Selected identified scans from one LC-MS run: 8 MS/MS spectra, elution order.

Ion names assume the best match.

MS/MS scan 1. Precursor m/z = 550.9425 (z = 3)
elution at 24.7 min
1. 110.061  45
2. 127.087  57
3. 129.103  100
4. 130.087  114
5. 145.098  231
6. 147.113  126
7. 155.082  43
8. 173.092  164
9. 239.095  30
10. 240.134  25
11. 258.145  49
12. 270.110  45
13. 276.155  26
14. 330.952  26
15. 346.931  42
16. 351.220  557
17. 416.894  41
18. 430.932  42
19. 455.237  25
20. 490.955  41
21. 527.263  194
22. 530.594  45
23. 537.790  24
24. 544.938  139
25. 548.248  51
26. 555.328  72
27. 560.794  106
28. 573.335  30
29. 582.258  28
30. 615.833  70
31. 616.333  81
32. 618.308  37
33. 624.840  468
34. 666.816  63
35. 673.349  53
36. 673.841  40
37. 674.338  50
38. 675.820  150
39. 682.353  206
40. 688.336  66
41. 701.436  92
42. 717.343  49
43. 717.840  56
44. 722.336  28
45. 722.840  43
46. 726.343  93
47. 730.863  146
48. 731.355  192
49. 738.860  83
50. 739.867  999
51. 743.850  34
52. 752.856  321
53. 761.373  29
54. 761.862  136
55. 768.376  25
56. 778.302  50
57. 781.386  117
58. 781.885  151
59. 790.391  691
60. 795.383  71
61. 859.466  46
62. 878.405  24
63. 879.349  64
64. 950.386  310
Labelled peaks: 147.11 [y1+] | 276.16 [y2+] | 701.44 [y6+] | 351.22 [y6++] | 624.84 [y10++] | 682.35 [y11++] | 455.24 [y11+++] | 739.87 [y12++] | 790.39 [y13++] | 527.26 [y13+++] | 173.09 [b2+] | 950.39 [b8+] | 582.26 [b10++] | 688.34 [b12++] | 752.86 [b13++] | 129.10 [y1-H2O+] | 130.09 [y1-NH3+] | 258.15 [y2-H2O+] | 615.83 [y10-H2O++] | 673.35 [y11-H2O++] | 673.84 [y11-NH3++] | 730.86 [y12-H2O++] | 731.36 [y12-NH3++] | 781.39 [y13-H2O++] | 781.89 [y13-NH3++] | 155.08 [b2-H2O+] | 270.11 [b3-H2O+] | 743.85 [b13-H2O++] | 145.10 [a2+] | 544.94 [precursor-H2O+++] | 548.25 [int DFRE] | 616.33 [y10-H2O++ isotope] | 674.34 [y11-NH3++ isotope]
Candidates, best first:
1) ATDDFREDGRLVEK (99%)

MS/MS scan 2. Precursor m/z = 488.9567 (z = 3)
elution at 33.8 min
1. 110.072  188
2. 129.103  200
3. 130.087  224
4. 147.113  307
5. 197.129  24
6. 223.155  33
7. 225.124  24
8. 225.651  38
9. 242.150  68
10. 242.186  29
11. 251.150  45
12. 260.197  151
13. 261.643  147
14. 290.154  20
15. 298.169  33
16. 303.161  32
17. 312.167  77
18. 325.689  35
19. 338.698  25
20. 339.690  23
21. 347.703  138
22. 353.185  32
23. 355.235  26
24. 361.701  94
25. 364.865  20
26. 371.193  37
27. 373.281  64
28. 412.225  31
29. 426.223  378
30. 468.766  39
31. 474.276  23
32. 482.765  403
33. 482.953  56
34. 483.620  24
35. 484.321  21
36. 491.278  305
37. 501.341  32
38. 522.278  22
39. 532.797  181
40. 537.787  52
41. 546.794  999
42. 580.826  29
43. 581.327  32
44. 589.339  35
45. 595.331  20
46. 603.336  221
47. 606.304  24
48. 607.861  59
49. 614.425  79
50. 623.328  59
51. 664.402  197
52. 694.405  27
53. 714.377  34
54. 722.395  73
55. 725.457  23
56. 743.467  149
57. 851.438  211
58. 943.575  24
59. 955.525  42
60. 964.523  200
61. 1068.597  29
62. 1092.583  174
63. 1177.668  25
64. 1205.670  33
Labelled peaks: 147.11 [y1+] | 260.20 [y2+] | 373.28 [y3+] | 501.34 [y4+] | 614.43 [y5+] | 743.47 [y6+] | 607.86 [y10++] | 664.40 [y11++] | 251.15 [b2+] | 522.28 [b4+] | 261.64 [b4++] | 623.33 [b5+] | 312.17 [b5++] | 722.40 [b6+] | 361.70 [b6++] | 851.44 [b7+] | 426.22 [b7++] | 964.52 [b8+] | 482.77 [b8++] | 1092.58 [b9+] | 546.79 [b9++] | 1205.67 [b10+] | 603.34 [b10++] | 129.10 [y1-H2O+] | 130.09 [y1-NH3+] | 242.19 [y2-H2O+] | 725.46 [y6-H2O+] | 606.30 [b5-NH3+] | 303.16 [b5-H2O++] | 353.19 [b6-NH3++] | 537.79 [b9-H2O++] | 223.16 [a2+] | 595.33 [a5+] | 694.41 [a6+] | 1177.67 [a10+] | 482.95 [precursor-H2O+++] | 242.15 [int LQ] | 355.24 [int LQL] | 371.19 [int ELQ] | 110.07 [immonium H]
Candidates, best first:
1) HLRDTVELQLLK (99%)

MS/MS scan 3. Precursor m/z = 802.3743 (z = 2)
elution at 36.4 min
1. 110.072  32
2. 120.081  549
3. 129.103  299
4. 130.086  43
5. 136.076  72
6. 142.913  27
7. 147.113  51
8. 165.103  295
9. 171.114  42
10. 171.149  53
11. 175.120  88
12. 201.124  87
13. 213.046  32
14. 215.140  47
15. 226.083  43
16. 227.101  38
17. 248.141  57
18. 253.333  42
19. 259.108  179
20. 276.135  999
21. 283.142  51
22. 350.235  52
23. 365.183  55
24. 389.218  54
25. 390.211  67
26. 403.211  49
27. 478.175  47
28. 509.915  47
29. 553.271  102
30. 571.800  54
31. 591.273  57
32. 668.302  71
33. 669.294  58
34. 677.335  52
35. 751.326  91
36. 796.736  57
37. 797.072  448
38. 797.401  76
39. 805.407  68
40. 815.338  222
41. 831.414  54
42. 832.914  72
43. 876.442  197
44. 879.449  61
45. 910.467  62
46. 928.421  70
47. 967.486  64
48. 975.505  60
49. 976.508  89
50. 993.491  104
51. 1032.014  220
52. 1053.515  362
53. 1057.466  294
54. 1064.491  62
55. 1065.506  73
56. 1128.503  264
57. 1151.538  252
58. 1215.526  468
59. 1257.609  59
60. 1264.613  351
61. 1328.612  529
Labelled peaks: 175.12 [y1+] | 390.21 [y3+] | 553.27 [y4+] | 668.30 [y5+] | 815.34 [y6+] | 928.42 [y7+] | 1057.47 [y8+] | 1128.50 [y9+] | 1215.53 [y10+] | 1328.61 [y11+] | 276.14 [b2+] | 389.22 [b3+] | 1151.54 [y10-CH4SO+] | 1264.61 [y11-CH4SO+] | 259.11 [b2-NH3+] | 248.14 [a2+] | 201.12 [int LS] | 120.08 [immonium F] | 136.08 [immonium Y]
Candidates, best first:
1) FQLSAEIM(+15.99)DYQSR (99%)

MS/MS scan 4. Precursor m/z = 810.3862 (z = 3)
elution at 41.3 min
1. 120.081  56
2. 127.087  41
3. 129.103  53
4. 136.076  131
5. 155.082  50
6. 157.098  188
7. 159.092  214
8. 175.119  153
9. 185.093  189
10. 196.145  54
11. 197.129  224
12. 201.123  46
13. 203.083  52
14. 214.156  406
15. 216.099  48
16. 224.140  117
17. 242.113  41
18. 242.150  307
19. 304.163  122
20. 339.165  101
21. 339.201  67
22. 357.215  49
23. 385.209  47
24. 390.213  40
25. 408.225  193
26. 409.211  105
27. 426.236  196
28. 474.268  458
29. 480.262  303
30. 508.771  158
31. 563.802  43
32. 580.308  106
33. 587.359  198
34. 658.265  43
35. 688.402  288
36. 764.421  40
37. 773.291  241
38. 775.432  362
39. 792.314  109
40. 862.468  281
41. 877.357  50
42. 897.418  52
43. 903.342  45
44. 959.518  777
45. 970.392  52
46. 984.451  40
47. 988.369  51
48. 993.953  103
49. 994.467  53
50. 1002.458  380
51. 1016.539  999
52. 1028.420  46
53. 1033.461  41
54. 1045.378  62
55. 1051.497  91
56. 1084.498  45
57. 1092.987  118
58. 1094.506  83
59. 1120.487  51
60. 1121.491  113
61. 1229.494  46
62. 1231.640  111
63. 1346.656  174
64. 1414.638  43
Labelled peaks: 175.12 [y1+] | 304.16 [y2+] | 474.27 [y4+] | 587.36 [y5+] | 688.40 [y6+] | 775.43 [y7+] | 862.47 [y8+] | 959.52 [y9+] | 480.26 [y9++] | 1016.54 [y10+] | 508.77 [y10++] | 1231.64 [y12+] | 1346.66 [y13+] | 897.42 [b8+] | 563.80 [y11-H2O++] | 127.09 [int PG-CO] | 155.08 [int PG] | 157.10 [int PS-CO] | 185.09 [int PS] | 216.10 [int SQ] | 242.11 [int SPG] | 339.17 [int PSPG] | 159.09 [immonium W]
Candidates, best first:
1) (+43.01)-Q(+0.98)LPSPGWSWDSQGPSSTLGLER (98%)

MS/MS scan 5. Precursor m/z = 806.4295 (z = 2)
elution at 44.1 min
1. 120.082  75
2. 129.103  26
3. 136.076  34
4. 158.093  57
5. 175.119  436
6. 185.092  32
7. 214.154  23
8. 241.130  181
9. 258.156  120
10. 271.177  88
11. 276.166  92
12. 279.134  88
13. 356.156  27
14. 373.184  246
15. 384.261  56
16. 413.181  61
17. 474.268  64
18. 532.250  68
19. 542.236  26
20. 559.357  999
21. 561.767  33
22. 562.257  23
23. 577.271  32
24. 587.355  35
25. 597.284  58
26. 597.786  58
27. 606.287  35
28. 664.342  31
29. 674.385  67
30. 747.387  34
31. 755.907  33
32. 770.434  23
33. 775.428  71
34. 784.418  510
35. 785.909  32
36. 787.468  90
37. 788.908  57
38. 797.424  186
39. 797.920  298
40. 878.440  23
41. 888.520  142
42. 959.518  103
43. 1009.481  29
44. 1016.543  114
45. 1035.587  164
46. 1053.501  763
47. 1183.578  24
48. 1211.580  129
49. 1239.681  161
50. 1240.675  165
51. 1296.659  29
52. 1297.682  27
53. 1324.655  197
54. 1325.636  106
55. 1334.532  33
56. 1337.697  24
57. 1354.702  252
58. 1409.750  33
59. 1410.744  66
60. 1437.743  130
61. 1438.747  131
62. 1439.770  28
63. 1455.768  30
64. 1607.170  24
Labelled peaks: 175.12 [y1+] | 559.36 [y5+] | 674.39 [y6+] | 787.47 [y7+] | 888.52 [y8+] | 1035.59 [y9+] | 1239.68 [y11+] | 1354.70 [y12+] | 755.91 [y13++] | 258.16 [b2+] | 373.18 [b3+] | 577.27 [b5+] | 1053.50 [b9+] | 1211.58 [b11+] | 606.29 [b11++] | 1324.66 [b12+] | 1437.74 [b13+] | 158.09 [y1-NH3+] | 271.18 [y2-NH3+] | 384.26 [y3-NH3+] | 770.43 [y7-NH3+] | 747.39 [y13-NH3++] | 241.13 [b2-NH3+] | 356.16 [b3-NH3+] | 413.18 [b4-NH3+] | 561.77 [b10-H2O++] | 562.26 [b10-NH3++] | 597.28 [b11-H2O++] | 1183.58 [a11+] | 1296.66 [a12+] | 1409.75 [a13+] | 797.42 [precursor-H2O++] | 797.92 [precursor-NH3++] | 120.08 [immonium F] | 597.79 [b11-H2O++ isotope] | 1240.68 [y11+ isotope] | 1438.75 [b13+ isotope]
Candidates, best first:
1) TRDGFFTLDSALLR (99%)

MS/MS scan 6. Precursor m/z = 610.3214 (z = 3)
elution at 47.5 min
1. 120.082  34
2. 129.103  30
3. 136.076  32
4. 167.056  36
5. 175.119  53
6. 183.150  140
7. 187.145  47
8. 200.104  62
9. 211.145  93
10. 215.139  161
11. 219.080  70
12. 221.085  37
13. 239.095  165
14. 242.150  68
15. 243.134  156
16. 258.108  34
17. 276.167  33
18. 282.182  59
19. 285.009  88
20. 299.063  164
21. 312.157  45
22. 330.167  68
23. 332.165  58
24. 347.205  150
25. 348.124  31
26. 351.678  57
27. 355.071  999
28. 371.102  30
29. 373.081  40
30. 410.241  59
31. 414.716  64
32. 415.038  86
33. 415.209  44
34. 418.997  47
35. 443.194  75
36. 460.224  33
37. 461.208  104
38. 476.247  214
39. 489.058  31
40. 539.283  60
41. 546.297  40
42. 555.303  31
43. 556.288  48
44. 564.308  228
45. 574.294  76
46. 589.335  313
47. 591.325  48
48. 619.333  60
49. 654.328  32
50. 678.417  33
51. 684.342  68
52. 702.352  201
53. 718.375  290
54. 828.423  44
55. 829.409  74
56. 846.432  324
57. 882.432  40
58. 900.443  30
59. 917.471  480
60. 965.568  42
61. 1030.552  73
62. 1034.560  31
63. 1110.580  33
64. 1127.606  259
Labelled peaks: 175.12 [y1+] | 276.17 [y2+] | 347.21 [y3+] | 476.25 [y4+] | 589.34 [y5+] | 718.38 [y6+] | 846.43 [y7+] | 917.47 [y8+] | 1030.55 [y9+] | 1127.61 [y10+] | 564.31 [y10++] | 243.13 [b2+] | 330.17 [b3+] | 461.21 [b4+] | 574.29 [b5+] | 702.35 [b6+] | 828.42 [y7-H2O+] | 829.41 [y7-NH3+] | 414.72 [y7-H2O++] | 415.21 [y7-NH3++] | 900.44 [y8-NH3+] | 1110.58 [y10-NH3+] | 555.30 [y10-H2O++] | 619.33 [y11-H2O++] | 312.16 [b3-H2O+] | 443.19 [b4-H2O+] | 684.34 [b6-H2O+] | 215.14 [a2+] | 546.30 [a5+] | 183.15 [int PL-CO] | 200.10 [int AQ] | 211.15 [int PL] | 219.08 [int SM] | 242.15 [int LQ] | 258.11 [int QE] | 282.18 [int PLA] | 332.17 [int SML] | 348.12 [int ESM] | 410.24 [int QPLA] | 460.22 [int SMLQ] | 539.28 [int PLAQE]
Candidates, best first:
1) LESMLQPLAQELEATR (99%)

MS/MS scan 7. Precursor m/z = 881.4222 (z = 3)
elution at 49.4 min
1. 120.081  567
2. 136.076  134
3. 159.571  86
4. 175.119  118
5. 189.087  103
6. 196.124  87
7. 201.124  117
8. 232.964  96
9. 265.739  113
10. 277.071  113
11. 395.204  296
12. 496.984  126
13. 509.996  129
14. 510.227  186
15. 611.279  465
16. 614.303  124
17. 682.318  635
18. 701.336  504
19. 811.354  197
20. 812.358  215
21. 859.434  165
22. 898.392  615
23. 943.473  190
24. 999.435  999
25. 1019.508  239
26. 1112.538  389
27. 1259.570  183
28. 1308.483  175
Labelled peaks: 175.12 [y1+] | 395.20 [y3+] | 510.23 [y4+] | 611.28 [y5+] | 682.32 [y6+] | 811.35 [y7+] | 898.39 [y8+] | 999.44 [y9+] | 1112.54 [y10+] | 1259.57 [y11+] | 201.12 [b2+] | 701.34 [b6+] | 943.47 [b8+] | 189.09 [int TS] | 120.08 [immonium F] | 136.08 [immonium Y] | 812.36 [y7+ isotope]
Candidates, best first:
1) LSEEEILENPDLFLTSEATDYGR with an M+1 precursor (85%)
2) LSEEEILEN(+0.98)PDLFLTSEATDYGR (5%)

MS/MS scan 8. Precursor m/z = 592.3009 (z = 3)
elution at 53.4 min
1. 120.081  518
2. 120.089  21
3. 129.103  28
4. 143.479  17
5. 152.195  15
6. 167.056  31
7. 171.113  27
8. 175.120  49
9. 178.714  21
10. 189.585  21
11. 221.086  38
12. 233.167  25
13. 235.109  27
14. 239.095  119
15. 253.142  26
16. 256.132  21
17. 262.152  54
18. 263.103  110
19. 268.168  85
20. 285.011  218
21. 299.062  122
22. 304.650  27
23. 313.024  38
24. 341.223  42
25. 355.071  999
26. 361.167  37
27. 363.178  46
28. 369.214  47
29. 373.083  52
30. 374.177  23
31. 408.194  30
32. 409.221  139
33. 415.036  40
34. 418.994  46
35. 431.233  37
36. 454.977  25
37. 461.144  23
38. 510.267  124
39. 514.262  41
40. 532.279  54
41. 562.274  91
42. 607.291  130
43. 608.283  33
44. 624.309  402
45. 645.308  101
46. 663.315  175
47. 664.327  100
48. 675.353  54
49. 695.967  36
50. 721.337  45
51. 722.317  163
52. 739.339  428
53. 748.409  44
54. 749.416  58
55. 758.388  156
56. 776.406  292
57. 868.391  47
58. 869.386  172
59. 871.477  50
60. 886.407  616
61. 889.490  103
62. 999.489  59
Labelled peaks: 175.12 [y1+] | 262.15 [y2+] | 409.22 [y3+] | 510.27 [y4+] | 624.31 [y5+] | 739.34 [y6+] | 886.41 [y7+] | 999.49 [y8+] | 256.13 [b3+] | 369.21 [b4+] | 532.28 [b5+] | 663.32 [b6+] | 776.41 [b7+] | 889.49 [b8+] | 607.29 [y5-NH3+] | 721.34 [y6-H2O+] | 722.32 [y6-NH3+] | 361.17 [y6-H2O++] | 868.39 [y7-H2O+] | 869.39 [y7-NH3+] | 514.26 [b5-H2O+] | 645.31 [b6-H2O+] | 758.39 [b7-H2O+] | 871.48 [b8-H2O+] | 171.11 [a2+] | 748.41 [a7+] | 235.11 [int FS] | 263.10 [int FD] | 268.17 [int PGI] | 408.19 [int IYM] | 431.23 [int PGIY] | 562.27 [int PGIYM] | 675.35 [int PGIYML] | 120.08 [immonium F]
Candidates, best first:
1) TPGIYMLIFDNTFSR (99%)

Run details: Species sampled: Homo sapiens. The peptides result from digestion with trypsin. Fragmented using HCD.